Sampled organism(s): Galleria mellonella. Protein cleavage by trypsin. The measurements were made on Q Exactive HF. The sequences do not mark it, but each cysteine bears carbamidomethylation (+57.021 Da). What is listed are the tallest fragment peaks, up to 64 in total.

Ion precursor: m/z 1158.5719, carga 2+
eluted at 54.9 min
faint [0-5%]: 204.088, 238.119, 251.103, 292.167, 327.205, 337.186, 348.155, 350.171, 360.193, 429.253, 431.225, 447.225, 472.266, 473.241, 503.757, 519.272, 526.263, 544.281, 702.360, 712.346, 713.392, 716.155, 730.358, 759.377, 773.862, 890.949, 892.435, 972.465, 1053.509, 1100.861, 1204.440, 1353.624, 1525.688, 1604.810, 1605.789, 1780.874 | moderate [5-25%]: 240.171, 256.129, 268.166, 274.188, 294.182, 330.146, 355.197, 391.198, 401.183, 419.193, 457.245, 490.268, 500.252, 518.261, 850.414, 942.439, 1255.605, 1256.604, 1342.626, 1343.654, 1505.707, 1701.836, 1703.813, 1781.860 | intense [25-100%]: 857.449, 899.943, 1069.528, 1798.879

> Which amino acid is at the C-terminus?
V = valine.

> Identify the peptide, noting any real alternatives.
YSPAVPPVYSWPDGSPQVDRV (prob. 99%)

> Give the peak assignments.
1798.879: y16; 899.943: y16²⁺; 857.449: y8; 1069.528: y10; 419.193: b4; 268.166: int PAV; 518.261: b5; 256.129: int SPA; 355.197: int SPAV; 490.268: a5; 1701.836: y15; 1505.707: y13; 457.245: int PPVY; 294.182: int VPP; 391.198: a4; 500.252: b5-H2O; 274.188: y2; 330.146: b3-H2O; 1256.604: y11 iso1; 1255.605: y11; 1781.860: y16-NH3; 401.183: b4-H2O; 713.392: y6; 1780.874: y16-H2O; 730.358: int PPVYSW; 251.103: b2; 544.281: int PPVYS; 348.155: b3; 447.225: int PVYS; 350.171: int VYS; 526.263: y10-H2O²⁺; 238.119: int SPA-H2O; 360.193: int PVY

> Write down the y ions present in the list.
y2, y6, y8, y10, y11, y13, y15 and y16.

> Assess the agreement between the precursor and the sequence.
Calculated m/z: 1158.5684; error: +3.0 ppm.

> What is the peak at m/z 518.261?
m/z 518.261 corresponds to b5, i.e. the first 5 residues (YSPAV), charge 1+.

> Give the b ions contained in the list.
b2, b3, b4 and b5.